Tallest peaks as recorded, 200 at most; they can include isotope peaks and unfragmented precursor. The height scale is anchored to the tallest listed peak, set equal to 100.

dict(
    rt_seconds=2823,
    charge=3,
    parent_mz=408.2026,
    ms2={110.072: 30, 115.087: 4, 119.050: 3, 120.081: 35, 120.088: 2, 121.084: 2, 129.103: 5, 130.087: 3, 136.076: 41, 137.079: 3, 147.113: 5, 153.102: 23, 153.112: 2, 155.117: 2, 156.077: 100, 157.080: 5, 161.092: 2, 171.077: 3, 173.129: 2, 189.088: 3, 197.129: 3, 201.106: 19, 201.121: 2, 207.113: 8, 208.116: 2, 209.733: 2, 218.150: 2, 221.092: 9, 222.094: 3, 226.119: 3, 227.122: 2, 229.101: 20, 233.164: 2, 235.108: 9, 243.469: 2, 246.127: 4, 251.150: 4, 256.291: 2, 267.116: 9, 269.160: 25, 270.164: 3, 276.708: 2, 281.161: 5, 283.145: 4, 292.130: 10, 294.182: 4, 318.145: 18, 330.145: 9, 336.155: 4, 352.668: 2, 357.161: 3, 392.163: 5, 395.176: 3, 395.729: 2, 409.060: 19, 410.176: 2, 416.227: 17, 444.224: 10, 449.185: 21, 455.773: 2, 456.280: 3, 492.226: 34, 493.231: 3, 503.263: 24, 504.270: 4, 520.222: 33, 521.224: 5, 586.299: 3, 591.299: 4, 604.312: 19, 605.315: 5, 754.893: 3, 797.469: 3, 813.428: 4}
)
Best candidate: PMYGAVTSFLH
Conf.: high
Formula: C57H83N13O15S | Calculated mass: 1221.5852 Da | Precursor error: +0.6 ppm | Explained intensity: 77% | Cleavages seen: 9 of 10 | Protein's organism: Homo sapiens | Measured neutral mass: 1221.586 Da | Residues the ladder does not order: P1-M2
Labelled peaks: 110.072 (H immonium); 120.081 (F immonium); 121.084 (F immonium M+1); 136.076 (Y immonium); 137.079 (Y immonium M+1); 156.077 (y_1); 157.080 (y_1 M+1); 161.092 (internal TS-CO); 171.077 (internal TS-H2O); 189.088 (internal TS); 201.106 (a_2); 207.113 (internal SF-CO); 208.116 (internal SF-CO M+1); 221.092 (internal YG); 222.094 (internal YG M+1); 229.101 (b_2); 235.108 (internal SF); 251.150 (y_2-H2O); 269.160 (y_2); 270.164 (y_2 M+1); 292.130 (internal YGA); 318.145 (internal TSF-H2O); 336.155 (internal TSF); 392.163 (b_3); 416.227 (y_3); 449.185 (b_4); 492.226 (a_5); 493.231 (a_5 M+1); 503.263 (y_4); 504.270 (y_4 M+1); 520.222 (b_5); 521.224 (b_5 M+1); 586.299 (y_5-H2O); 604.312 (y_5); 605.315 (y_5 M+1); 813.428 (y_8-H2O)

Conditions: The biological source of the sample is Homo sapiens. Fragmentation was done with HCD.